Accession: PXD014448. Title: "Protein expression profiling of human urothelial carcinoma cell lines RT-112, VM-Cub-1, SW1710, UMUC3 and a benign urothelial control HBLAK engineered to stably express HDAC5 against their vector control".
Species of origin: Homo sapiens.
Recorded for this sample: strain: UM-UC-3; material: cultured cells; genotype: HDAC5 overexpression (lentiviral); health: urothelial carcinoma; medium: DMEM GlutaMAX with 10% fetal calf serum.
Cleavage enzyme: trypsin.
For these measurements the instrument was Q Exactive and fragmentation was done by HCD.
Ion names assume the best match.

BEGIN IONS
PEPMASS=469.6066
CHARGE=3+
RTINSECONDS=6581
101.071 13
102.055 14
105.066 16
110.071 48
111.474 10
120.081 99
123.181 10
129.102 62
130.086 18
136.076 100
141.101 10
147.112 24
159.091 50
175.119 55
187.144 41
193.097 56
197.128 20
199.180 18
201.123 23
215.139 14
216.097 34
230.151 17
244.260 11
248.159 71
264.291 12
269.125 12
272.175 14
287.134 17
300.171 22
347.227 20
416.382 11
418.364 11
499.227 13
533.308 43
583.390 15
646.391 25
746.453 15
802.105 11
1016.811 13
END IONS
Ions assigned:
* 147.11 = y1 +K
* 248.16 = y2 +T
* 347.23 = y3 +V
* 533.31 = y4 +W
* 646.39 = y5 +L
* 216.10 = b2 +SQ
* 287.13 = b3 +A
* 129.10 = y1-H2O
* 130.09 = y1-NH3
* 230.15 = y2-H2O
* 269.13 = b3-H2O
* 101.07 = imm(Q)
* 120.08 = imm(F)
* 159.09 = imm(W)
Top hit: SQAFTLLLWVTK
Posterior probability: 99%
Modified residues: none | Formula: C68H107N15O17 | Precursor error: +0.7 ppm | Backbone bonds with an ion: 7 of 11 | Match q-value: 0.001 | From protein: MMS19 nucleotide excision repair protein homolog (MMS19, Q96T76) | Residues: 796-807 | Neutral mass: 1405.798 Da | Residues the ladder does not order: S1-Q2, F4-L7